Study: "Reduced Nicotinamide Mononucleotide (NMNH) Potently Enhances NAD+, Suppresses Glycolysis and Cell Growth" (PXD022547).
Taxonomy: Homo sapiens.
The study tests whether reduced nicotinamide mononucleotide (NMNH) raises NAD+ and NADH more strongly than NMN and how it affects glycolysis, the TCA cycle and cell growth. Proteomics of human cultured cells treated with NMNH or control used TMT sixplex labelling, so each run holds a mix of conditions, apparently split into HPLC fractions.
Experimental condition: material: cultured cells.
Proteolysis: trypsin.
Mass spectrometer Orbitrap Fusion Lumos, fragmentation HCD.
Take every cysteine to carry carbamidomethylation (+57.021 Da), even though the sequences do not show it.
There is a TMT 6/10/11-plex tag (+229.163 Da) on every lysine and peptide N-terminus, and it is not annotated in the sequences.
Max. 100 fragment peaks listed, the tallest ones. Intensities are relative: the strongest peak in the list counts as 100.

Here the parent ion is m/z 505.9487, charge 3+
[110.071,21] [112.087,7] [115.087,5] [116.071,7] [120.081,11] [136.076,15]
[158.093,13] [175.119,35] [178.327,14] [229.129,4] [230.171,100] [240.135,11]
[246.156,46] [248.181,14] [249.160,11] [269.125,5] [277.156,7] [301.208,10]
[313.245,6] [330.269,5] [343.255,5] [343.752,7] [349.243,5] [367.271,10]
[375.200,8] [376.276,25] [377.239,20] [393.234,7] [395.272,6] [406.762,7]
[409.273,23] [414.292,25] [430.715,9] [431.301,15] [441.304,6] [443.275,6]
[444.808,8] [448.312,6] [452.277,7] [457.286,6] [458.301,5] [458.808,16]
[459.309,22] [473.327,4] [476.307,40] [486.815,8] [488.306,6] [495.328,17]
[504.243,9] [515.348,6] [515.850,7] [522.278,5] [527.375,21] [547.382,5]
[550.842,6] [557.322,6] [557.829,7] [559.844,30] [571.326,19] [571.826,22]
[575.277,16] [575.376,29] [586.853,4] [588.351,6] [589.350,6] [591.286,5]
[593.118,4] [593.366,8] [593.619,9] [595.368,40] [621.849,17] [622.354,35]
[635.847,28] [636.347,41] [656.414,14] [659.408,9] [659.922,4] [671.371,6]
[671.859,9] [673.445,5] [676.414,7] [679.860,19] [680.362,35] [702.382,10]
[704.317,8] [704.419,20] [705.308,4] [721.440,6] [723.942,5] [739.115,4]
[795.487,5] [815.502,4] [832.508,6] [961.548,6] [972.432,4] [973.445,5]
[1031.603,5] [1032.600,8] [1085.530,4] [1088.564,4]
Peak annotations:
112.087  immonium R-NH3
158.093  y1-NH3
175.119  y1
229.129  y2-NH3
230.171  intact tag
246.156  y2
301.208  b1
375.200  y3
406.762  b5++
414.292  b2
430.715  y7++
504.243  y4
527.375  b3
571.326  b8++
571.826  b8++ 13C
575.277  y5
635.847  b9++
636.347  b9++ 13C
656.414  b4
671.371  b10++
704.317  y6
795.487  b5-NH3
972.432  y8-NH3
1085.530  y9-NH3
Candidate sequences:
* ALLEREAEEAR, secure, 99%
PTMs: only the fixed ones | Theoretical neutral mass: 1514.8256 Da | Error: -0.8 ppm | Matched intensity: 36% | From protein: Rho guanine nucleotide exchange factor 2 (ARHGEF2, Q92974) | Protein positions: 847-857 | Species: Homo sapiens | Precursor neutral mass: 1514.824 Da